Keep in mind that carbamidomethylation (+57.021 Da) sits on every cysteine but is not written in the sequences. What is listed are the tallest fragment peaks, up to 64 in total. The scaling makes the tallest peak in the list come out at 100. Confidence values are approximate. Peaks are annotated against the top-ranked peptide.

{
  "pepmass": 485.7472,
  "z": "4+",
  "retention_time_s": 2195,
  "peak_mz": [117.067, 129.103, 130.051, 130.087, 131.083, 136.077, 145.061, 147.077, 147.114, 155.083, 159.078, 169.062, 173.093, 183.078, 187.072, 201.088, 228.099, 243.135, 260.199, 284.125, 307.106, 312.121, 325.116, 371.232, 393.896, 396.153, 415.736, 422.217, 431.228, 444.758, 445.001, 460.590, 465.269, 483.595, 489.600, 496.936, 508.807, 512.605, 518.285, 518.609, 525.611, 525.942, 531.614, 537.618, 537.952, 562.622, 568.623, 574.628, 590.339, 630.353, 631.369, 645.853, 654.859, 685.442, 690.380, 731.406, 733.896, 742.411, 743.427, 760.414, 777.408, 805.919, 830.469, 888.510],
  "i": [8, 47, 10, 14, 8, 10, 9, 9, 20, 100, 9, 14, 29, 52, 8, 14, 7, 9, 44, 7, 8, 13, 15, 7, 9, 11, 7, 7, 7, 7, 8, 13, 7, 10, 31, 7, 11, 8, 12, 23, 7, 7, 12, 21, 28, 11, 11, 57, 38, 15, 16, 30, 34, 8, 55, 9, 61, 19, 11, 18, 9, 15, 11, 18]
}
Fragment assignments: int GS-CO = 117.07; y1-H2O = 129.10; y1-NH3 = 130.09; int SA-CO = 131.08; imm Y = 136.08; int GS = 145.06; y1 = 147.11; int SA = 159.08; int EG-H2O = 169.06; a2 = 173.09; b2-H2O = 183.08; int EG = 187.07; b2 = 201.09; int EI = 243.14; y2 = 260.20; b3-H2O = 312.12; y3-H2O = 371.23; y9+++ = 393.90; y7++ = 444.76; y11+++ = 460.59; y12+++ = 489.60; y8++ = 508.81; y4 = 518.29; y13+++ = 518.61; y14+++ = 537.62; y14+++ iso1 = 537.95; y9++ = 590.34; y5 = 631.37; y10-H2O++ = 645.85; y10++ = 654.86; y11++ = 690.38; y12++ = 733.90; y6-H2O = 742.41; y6 = 760.41; y13++ = 777.41; y14++ = 805.92; y7 = 888.51
Likeliest peptide: EAEGSSAEYKKEIEELK
Match confidence: confident
Next best: n/a
Mods: none; Formula: C83H134N20O33; Monoisotopic mass: 1938.9422 Da; Precursor error: +9.0 ppm

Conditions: Species of origin: Homo sapiens. Proteins were proteolysed with trypsin. The peptide ions were fragmented by HCD.